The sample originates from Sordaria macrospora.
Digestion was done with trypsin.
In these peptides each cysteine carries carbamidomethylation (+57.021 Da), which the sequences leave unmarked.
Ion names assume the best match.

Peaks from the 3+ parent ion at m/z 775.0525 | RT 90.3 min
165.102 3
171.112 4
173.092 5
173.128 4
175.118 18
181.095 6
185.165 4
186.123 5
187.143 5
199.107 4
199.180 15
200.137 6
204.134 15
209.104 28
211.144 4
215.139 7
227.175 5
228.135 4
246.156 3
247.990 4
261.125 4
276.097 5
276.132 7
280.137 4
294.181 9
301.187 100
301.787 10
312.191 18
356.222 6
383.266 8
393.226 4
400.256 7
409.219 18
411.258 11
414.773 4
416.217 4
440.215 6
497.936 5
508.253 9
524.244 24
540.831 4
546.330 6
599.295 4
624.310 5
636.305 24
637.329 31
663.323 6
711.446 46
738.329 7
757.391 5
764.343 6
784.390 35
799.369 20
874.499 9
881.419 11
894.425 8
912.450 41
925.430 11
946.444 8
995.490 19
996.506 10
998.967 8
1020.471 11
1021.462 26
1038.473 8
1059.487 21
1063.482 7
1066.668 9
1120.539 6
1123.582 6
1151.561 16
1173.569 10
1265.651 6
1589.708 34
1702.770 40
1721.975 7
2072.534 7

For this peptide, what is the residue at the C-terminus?
That is arginine (R).

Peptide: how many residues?
21 residues long.

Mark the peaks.
y7 912.450, y6 784.390, y5 637.329, b11-NH3 1021.462, y4 524.244, y8 1059.487, y8-CH4SO 995.490, y3 409.219, y1 175.118, b12 1151.561, b11-H2O 1020.471, b11 1038.473, b5 440.215, b7 624.310, a3 228.135, y2 246.156

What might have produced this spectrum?
1) APSPSPSQQASLLM(+15.99)QFIDYAR (confident)
Likely also present: HAAIDGAYFGTSFHNIFFQVYPTLVPGK, 4+, precursor 775.14. Ions: y2 204.134, b2 209.104, b3 280.137, y3 301.187, b4 393.226, y4 400.256, b5 508.253, b7 636.305, b8 799.369, y8 874.499, b9 946.444, b15 1589.708